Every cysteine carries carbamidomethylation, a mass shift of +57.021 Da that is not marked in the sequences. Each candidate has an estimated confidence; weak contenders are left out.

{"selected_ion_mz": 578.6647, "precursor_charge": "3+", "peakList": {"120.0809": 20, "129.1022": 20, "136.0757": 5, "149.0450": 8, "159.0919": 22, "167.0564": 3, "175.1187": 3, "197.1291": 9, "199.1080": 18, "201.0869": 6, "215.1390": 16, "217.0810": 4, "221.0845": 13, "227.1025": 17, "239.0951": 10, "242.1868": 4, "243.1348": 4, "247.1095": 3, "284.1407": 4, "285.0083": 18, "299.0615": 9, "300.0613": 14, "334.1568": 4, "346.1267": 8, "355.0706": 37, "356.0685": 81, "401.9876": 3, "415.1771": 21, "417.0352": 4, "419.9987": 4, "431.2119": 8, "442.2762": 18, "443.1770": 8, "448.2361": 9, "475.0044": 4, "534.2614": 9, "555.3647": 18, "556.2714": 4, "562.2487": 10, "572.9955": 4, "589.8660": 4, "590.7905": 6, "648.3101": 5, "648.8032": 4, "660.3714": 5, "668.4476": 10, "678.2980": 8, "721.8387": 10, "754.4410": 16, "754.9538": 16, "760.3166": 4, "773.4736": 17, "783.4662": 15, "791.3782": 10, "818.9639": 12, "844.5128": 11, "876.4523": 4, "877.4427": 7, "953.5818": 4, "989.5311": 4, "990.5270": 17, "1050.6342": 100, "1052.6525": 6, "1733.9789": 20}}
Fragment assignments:
ion	m/z
y1	175.1187
y4	442.2762
y5	555.3647
y6	668.4476
y7	783.4662
y9	953.5818
y10	1050.6342
y11++	589.8660
y14++	754.4410
y15++	818.9639
b2	227.1025
b4	443.1770
b5	556.2714
a2	199.1080
p-NH3+++	572.9955
p	1733.9789
int ESE	346.1267
Best hit: PESEIKPGLDLLGPIR
Confidence: confident
Calculated mass: 1732.9723 Da
Error: -0.0 ppm
Explained intensity: 35%
Backbone bonds with an ion: 11 of 15
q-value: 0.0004
Measured neutral mass: 1732.972 Da
Peptide ends: one end was not made by the enzyme

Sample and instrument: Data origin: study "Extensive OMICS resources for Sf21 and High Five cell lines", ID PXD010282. The study covers Spodoptera frugiperda and Trichoplusia ni. Sample details: strain: High Five; material: cells; extract: tryptic peptides, high pH reversed-phase prefractionated; method: MaxQuant Andromeda peak list, HCD FTMS. Peptides were generated by digestion with trypsin. Fragment m/z values are singly charged equivalents where a charge could be assigned, and as recorded otherwise.